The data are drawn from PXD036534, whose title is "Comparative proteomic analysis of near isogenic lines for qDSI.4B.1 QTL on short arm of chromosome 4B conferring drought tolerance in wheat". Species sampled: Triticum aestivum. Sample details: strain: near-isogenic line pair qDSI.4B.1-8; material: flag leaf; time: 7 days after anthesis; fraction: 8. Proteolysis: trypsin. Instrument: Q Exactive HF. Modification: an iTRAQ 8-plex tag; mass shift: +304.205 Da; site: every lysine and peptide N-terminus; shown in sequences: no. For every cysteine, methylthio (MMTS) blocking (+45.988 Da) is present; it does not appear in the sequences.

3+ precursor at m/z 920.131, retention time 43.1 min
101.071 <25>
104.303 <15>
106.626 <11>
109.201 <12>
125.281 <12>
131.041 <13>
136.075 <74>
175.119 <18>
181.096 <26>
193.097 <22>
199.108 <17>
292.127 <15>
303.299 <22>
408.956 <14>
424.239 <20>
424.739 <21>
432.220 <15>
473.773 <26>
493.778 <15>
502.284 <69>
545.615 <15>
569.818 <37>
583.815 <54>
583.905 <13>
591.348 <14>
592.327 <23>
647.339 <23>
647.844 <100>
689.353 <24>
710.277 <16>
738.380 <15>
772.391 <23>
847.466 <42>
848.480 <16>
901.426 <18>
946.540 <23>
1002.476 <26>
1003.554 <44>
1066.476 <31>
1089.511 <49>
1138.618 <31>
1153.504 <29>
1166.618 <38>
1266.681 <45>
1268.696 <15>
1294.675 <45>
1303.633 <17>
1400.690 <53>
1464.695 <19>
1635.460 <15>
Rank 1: RMPSAVGYQPTLSTEM[Oxidation]GSLQER
Confidence: probable, 90%
Modified residues: oxidation on M16 | Intensity explained: 75% | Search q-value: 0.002 | Measured neutral mass: 2757.371 Da | Specificity: one end was not made by the enzyme
Peak identities: 175.12 y1; 432.22 y3; 689.35 y6; 1066.48 y9; 1153.50 y10; 1464.70 y13; 847.47 b5; 424.24 b5 2+; 946.54 b6; 473.77 b6 2+; 1003.55 b7; 502.28 b7 2+; 1166.62 b8; 583.82 b8 2+; 1294.68 b9; 647.84 b9 2+; 772.39 y7-CH4SO; 901.43 y8-CH4SO; 1002.48 y9-CH4SO; 1089.51 y10-CH4SO; 1303.63 y12-CH4SO; 1400.69 y13-CH4SO; 493.78 b7-NH3 2+; 738.38 b11-NH3 2+; 1266.68 a9; 181.10 int PT-H2O; 199.11 int PT; 292.13 int YQ; 101.07 imm Q; 136.08 imm Y; 424.74 b5 2+ iso1